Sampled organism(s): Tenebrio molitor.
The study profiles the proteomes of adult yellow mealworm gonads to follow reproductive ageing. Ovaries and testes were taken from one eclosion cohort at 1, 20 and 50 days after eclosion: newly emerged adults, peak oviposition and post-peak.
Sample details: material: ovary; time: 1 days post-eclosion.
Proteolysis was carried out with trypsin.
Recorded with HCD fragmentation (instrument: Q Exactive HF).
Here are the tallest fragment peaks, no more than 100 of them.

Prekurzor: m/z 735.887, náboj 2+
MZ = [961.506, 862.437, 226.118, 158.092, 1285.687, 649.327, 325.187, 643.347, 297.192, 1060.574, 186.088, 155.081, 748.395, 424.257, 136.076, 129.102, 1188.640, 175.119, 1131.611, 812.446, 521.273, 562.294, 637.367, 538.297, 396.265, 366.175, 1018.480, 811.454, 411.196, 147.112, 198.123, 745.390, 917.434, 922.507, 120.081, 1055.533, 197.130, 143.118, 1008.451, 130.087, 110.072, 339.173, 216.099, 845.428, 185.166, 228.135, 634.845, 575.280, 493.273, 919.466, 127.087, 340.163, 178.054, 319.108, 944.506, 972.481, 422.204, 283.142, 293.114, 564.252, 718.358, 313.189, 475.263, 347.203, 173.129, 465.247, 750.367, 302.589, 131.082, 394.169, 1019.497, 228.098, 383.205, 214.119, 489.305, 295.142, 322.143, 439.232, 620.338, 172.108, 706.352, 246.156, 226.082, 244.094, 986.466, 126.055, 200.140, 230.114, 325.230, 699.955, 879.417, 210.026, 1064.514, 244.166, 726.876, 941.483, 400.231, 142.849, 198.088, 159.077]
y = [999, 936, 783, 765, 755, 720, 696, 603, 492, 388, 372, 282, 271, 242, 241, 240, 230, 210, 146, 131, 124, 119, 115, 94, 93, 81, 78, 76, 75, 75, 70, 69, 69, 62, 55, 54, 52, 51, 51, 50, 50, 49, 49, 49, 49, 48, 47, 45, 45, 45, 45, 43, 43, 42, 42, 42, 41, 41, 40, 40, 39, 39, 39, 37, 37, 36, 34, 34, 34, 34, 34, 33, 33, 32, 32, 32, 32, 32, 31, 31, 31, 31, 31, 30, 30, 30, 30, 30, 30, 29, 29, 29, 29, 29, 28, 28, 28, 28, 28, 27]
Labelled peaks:
| m/z | ion |
|---|---|
| 961.506 | y9 |
| 862.437 | y8 |
| 226.118 | internal APG |
| 158.092 | a2 |
| 1285.687 | y13 |
| 649.327 | y6 |
| 325.187 | internal PGAV |
| 643.347 | y13^2+ |
| 1060.574 | y10 |
| 186.088 | b2 |
| 155.081 | internal PG |
| 748.395 | y7 |
| 424.257 | internal PGAVV |
| 1188.640 | y12 |
| 175.119 | y1 |
| 1131.611 | y11 |
| 562.294 | y5 |
| 538.297 | internal PGAVVN |
| 411.196 | b5 |
| 216.099 | internal SQ |
| 228.135 | internal GAV |
| 127.087 | internal PG-28 |
| 340.163 | b4 |
| 283.142 | b3 |
| 313.189 | internal VVN |
| 475.263 | y4 |
| 347.203 | y3 |
| 383.205 | a5 |
| 214.119 | internal VN |
| 706.352 | b8-17 |
| 246.156 | y2 |
| 230.114 | internal QT |
| 726.876 | prec-18^2+ |
| 198.088 | internal SQ-18 |
Interpretation: (cam)-GAPGAVVNVSSQTAR
ID confidence: 0.70
Other contenders: none
Observed mass: 1469.759 Da